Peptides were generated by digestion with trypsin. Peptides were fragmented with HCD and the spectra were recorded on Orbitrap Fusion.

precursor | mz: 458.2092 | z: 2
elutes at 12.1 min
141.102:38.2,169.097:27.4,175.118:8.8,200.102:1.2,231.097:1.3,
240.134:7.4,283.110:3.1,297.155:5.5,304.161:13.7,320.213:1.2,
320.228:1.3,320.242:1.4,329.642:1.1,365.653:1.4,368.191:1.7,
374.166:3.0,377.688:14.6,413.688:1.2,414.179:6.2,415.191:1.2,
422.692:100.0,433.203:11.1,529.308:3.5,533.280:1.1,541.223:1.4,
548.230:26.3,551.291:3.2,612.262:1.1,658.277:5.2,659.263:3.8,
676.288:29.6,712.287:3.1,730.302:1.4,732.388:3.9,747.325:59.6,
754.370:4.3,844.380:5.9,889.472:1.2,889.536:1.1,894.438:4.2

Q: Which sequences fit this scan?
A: {"APAQDEER": "good, 90%"}

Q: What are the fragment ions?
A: 422.69 [y7^2]; 747.33 [y6]; 141.10 [a2]; 676.29 [y5]; 169.10 [b2]; 548.23 [y4]; 304.16 [y2]; 433.20 [y3]; 175.12 [y1]; 240.13 [b3]; 414.18 [y7-NH3^2]; 844.38 [y7]; 297.16 [int. PAQ]; 658.28 [y5-H2O]; 659.26 [y5-NH3]; 374.17 [y6^2]; 368.19 [b4]; 541.22 [int. PAQDE]; 365.65 [y6-NH3^2]; 730.30 [y6-NH3]; 200.10 [int. AQ]; 415.19 [y3-H2O]; 413.69 [y7-H2O^2]; 612.26 [b6]; 329.64 [y5-H2O^2]

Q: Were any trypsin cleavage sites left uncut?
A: The peptide contains none.